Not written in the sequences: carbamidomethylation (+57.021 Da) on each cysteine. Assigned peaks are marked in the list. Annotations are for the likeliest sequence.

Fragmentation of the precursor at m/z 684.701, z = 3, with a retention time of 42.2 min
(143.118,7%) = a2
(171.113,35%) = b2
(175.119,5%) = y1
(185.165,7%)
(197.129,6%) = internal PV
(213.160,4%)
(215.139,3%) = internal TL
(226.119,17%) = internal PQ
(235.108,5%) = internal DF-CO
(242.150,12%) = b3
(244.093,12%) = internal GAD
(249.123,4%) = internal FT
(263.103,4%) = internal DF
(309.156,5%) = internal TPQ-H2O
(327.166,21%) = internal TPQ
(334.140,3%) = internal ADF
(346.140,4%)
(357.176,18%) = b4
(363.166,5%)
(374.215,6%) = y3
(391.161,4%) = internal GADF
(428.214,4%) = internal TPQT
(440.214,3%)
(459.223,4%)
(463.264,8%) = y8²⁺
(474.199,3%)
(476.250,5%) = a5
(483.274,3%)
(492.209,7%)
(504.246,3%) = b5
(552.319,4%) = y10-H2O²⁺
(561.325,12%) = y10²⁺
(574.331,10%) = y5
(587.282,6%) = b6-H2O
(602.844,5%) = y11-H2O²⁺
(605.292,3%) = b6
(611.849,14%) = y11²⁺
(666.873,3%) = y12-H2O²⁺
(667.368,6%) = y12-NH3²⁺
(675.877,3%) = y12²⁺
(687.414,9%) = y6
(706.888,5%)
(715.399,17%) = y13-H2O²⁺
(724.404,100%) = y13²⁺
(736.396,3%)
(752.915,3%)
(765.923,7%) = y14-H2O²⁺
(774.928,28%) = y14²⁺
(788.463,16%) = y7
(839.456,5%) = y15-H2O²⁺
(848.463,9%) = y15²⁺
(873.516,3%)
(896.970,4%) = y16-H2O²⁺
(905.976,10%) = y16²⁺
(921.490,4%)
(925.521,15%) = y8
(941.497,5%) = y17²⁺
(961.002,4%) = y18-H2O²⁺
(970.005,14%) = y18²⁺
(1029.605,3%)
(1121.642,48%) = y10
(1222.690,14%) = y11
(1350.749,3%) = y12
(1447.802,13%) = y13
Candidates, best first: {"LGADFTPQTPVHTLSIAQR": 0.99}
Modified residues: none
Calculated mass: 2051.0800 Da
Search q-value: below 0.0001
Measured neutral mass: 2051.081 Da
Order not shown by the fragments: P10-V11, S15-I16, A17-Q18

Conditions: The biological material was derived from Cupriavidus necator H16. The enzyme used for digestion was trypsin. MS/MS on Q Exactive HF, fragmentation by HCD.